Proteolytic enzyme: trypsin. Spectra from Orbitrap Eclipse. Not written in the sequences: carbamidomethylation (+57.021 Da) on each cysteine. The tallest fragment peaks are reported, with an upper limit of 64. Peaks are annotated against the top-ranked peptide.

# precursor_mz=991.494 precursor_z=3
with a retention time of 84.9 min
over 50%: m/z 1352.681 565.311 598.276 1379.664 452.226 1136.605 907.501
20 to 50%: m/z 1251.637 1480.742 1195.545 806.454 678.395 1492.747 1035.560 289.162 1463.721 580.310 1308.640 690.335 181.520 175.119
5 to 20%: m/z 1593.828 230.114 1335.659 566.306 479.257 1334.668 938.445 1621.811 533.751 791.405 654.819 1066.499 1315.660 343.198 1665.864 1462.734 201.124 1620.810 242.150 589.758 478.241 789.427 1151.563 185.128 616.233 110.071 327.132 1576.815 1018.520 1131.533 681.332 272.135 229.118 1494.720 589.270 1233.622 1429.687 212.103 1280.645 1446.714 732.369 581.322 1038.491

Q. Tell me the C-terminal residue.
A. Arginine, symbol R.

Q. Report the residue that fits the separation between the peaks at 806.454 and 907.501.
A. The gap comes to 101.047. The residue that fits is threonine (T), residue mass 101.048.

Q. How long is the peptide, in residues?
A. Number of residues: 25.

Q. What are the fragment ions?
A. 175.12 y1 +R | 289.16 y2 +N | 452.23 y3 +Y | 565.31 y4 +L | 678.40 y5 +I | 806.45 y6 +Q | 907.50 y7 +T | 1035.56 y8 +Q | 1136.61 y9 +T | 1251.64 y10 +D | 1352.68 y11 +T | 1480.74 y12 +Q | 1593.83 y13 +L | 229.12 b2 +DL | 479.26 b4 +LH | 580.31 b5 +T | 791.41 b7 +PN | 938.45 b8 +M[Oxidation] | 1066.50 b9 +Q | 533.75 b9++ | 1195.55 b10 +E | 598.28 b10++ | 1308.64 b11 +L | 654.82 b11++ | 1379.66 b12 +A | 690.34 b12++ | 1492.75 b13 +L | 1620.81 b14 +Q | 272.14 y2-NH3 | 789.43 y6-NH3 | 1233.62 y10-H2O | 1334.67 y11-H2O | 1335.66 y11-NH3 | 1462.73 y12-H2O | 1463.72 y12-NH3 | 589.27 b10-H2O++ | 589.76 b10-NH3++ | 1315.66 b12-CH4SO | 681.33 b12-H2O++ | 201.12 a2 | 185.13 internal LA | 212.10 internal PN | 230.11 internal QT | 242.15 internal LQ | 343.20 internal LQT | 110.07 imm(H) | 1621.81 b14 13C

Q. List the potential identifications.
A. DLLHTPNM[Oxidation]QELALQTDTQTQILYNR (confidence 99%)